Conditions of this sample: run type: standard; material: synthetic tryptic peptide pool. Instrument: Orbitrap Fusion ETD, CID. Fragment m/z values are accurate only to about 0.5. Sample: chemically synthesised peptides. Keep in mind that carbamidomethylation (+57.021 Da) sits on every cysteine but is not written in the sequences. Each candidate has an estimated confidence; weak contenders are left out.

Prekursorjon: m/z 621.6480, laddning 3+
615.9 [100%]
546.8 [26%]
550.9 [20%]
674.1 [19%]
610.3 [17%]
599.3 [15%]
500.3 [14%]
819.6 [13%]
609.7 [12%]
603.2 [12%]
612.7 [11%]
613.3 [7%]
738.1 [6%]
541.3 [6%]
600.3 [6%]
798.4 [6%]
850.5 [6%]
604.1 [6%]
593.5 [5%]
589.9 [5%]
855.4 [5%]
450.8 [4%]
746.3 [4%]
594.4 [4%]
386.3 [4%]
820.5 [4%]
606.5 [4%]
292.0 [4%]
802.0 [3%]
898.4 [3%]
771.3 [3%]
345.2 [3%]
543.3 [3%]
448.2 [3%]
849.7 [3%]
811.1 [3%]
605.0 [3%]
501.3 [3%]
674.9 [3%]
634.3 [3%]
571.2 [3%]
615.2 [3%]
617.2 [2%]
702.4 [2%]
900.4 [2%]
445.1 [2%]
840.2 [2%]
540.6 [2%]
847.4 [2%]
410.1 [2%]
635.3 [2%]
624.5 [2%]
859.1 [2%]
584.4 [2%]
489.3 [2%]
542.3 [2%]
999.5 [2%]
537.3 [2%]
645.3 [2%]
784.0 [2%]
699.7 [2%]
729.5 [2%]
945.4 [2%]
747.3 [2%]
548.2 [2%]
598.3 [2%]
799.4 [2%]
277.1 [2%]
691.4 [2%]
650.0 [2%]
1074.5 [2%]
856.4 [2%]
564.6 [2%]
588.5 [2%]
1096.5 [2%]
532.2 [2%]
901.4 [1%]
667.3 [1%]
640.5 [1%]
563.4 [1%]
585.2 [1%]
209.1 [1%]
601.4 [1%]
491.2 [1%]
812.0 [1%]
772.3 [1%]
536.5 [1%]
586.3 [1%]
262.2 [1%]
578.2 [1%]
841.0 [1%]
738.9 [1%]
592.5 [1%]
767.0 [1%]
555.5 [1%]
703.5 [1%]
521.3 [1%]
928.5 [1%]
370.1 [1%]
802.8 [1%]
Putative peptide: QPYQVFTVEHSVSVDK, confident, 99%
PTMs: none
Elemental formula: C84H127N21O27
Monoisotopic mass: 1861.9210 Da
Mass error: +0.6 ppm
Intensity explained: 29%
Cleavages seen: 9 of 15
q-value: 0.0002
Order taken from the database: Q1-P2, V5-F6, S11-V12, S13-K16
Peak assignments:
| m/z | ion |
|---|---|
| 448.2 | y4 |
| 634.3 | y6 |
| 771.3 | y7 |
| 900.4 | y8 |
| 450.8 | y8 2+ |
| 500.3 | y9 2+ |
| 550.9 | y10 2+ |
| 674.1 | y12 2+ |
| 738.1 | y13 2+ |
| 819.6 | y14 2+ |
| 599.3 | b5-NH3 |
| 847.4 | b7-NH3 |
| 546.8 | b9 2+ or y14 3+ |
| 600.3 | b5-NH3 13C |
| 772.3 | y7 13C |
| 901.4 | y8 13C |